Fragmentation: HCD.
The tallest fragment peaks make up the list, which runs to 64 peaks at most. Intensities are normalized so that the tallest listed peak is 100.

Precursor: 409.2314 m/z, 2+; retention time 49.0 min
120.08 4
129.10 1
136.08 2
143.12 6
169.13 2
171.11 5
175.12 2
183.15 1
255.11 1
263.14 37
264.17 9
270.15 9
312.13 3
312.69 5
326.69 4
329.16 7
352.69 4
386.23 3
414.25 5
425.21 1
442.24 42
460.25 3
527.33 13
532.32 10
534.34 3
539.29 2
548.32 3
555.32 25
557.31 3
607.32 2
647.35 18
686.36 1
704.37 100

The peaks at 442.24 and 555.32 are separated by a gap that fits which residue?
Spacing 113.08 -> leucine or isoleucine (L/I), residue mass 113.08.

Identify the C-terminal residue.
Phenylalanine [F].

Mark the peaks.
704.37 y6 | 442.24 b4 | 263.14 y2 | 555.32 b5 | 647.35 y5 | 527.33 a5 | 532.32 y4 | 329.16 int GDR | 143.12 a2 | 414.25 a4 | 171.11 b2 | 352.69 y6 2+ | 120.08 imm(F) | 326.69 b6 2+ | 425.21 b4-NH3 | 686.36 y6-H2O

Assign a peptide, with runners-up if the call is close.
LGDRIPF [firm, 99%]